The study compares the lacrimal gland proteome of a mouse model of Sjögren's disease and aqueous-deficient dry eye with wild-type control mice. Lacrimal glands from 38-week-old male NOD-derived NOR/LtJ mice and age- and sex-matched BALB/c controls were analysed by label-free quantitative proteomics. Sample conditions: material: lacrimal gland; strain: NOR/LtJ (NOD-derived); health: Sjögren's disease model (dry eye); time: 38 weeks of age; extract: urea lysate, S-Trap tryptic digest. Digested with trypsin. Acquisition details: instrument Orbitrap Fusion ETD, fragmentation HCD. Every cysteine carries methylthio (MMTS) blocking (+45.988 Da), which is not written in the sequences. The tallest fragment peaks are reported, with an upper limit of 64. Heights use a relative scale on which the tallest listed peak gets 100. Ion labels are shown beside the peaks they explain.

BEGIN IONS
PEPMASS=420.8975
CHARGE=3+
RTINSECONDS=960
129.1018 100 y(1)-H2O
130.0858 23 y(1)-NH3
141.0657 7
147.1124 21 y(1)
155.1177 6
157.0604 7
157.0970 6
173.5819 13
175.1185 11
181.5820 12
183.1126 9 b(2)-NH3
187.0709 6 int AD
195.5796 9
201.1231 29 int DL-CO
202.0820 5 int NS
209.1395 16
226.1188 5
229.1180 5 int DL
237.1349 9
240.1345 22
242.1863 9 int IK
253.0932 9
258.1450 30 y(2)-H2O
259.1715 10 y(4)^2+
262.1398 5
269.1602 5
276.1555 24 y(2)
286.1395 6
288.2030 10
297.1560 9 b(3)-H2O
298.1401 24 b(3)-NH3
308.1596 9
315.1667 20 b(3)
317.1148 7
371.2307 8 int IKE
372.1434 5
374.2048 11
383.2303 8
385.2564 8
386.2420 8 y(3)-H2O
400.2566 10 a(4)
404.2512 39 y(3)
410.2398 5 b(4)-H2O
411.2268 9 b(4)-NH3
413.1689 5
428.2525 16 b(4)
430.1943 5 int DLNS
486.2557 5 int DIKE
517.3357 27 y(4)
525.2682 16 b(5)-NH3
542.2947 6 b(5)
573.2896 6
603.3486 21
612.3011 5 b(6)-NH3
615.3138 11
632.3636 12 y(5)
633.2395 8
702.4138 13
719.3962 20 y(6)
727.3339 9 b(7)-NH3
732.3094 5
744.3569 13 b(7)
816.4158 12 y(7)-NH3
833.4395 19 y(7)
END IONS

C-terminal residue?
Lysine (K)

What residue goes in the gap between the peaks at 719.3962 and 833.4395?
Gap of 114.0433 observed, consistent with residue mass 114.0429 for asparagine (N).

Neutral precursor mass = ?
Computed: 1259.671 Da. Method: (m/z − 1.00728) × 3.

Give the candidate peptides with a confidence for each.
KADLNSDIKEK - 99%

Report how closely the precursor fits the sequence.
We calculate m/z 420.8980, so the error is -1.2 ppm.

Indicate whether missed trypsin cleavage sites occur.
2, on the C-terminal side of K1 and K9.

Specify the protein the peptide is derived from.
Major urinary protein 4 (Mup4, P11590), residues 139 to 149.

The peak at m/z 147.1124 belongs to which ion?
That peak, m/z 147.1124, is y(1): the last residue (K), charge 1+.